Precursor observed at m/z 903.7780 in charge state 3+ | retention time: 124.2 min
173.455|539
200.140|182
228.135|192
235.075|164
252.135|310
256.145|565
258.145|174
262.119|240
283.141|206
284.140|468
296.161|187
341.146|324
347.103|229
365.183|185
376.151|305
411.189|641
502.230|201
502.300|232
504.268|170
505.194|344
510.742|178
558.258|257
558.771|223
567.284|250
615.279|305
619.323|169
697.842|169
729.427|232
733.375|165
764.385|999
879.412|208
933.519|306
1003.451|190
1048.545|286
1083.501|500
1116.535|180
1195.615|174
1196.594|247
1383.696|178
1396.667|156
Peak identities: y4 504.268 | y6 764.385 | y7 879.412 | y9 1083.501 | y10 1196.594 | b3 296.161 | b4 411.189 | b5 558.258 | b6 615.279 | b13-H2O 1396.667 | int GC(+57.02)E 347.103 | int DPY 376.151 | int PYDE 505.194
Peptide call: (-17.03)-QALDFGC(+57.02)EIKPATVLGFDPYDEIK, probability 90%
Elemental formula: C124H185N27O39S
Calculated monoisotopic mass: 2708.3044 Da
Bonds covered: 9 of 23
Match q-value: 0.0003
Protein: Pyridine nucleotide-disulfide oxidoreductase (trxB2, D5RD10)
Observed mass: 2708.312 Da

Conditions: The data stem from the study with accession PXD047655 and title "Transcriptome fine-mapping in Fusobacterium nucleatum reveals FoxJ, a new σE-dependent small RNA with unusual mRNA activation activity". The sample was sourced from Fusobacterium nucleatum subsp. nucleatum ATCC 23726. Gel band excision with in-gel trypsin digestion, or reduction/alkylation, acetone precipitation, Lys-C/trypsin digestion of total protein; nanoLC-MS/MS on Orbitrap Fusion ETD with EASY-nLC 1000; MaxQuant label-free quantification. Recorded for this sample: strain: ATCC 23726; material: cells; genome: NZ_CP028109.1. Digestion protease: trypsin. Mass spectrometer Orbitrap Fusion, fragmentation HCD.